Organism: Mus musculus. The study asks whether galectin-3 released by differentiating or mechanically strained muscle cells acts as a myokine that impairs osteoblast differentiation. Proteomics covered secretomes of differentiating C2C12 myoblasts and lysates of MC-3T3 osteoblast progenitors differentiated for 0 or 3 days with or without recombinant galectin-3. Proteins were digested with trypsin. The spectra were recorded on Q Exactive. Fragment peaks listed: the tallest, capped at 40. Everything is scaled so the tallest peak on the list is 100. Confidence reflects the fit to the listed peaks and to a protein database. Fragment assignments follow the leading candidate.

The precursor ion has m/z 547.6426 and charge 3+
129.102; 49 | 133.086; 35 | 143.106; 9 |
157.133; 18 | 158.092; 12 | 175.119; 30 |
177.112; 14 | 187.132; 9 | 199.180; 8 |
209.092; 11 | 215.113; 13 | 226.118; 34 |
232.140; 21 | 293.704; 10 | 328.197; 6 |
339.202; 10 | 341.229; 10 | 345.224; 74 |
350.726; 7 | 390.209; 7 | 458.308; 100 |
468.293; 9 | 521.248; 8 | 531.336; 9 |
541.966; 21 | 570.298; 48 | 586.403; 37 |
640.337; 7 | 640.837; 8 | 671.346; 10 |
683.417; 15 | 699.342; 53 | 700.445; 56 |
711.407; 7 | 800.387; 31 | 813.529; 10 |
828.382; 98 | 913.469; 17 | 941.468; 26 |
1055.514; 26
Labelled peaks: 175.119 is y1, 700.445 is y6, 350.726 is y6²⁺, 813.529 is y7, 828.382 is b7, 941.468 is b8, 158.092 is y1-NH3, 683.417 is y6-NH3, 541.966 is p-NH3³⁺
Candidate: RDEENALLLAELVR, probability 30%; or something unlisted, probability 70%
Observed mass: 1639.906 Da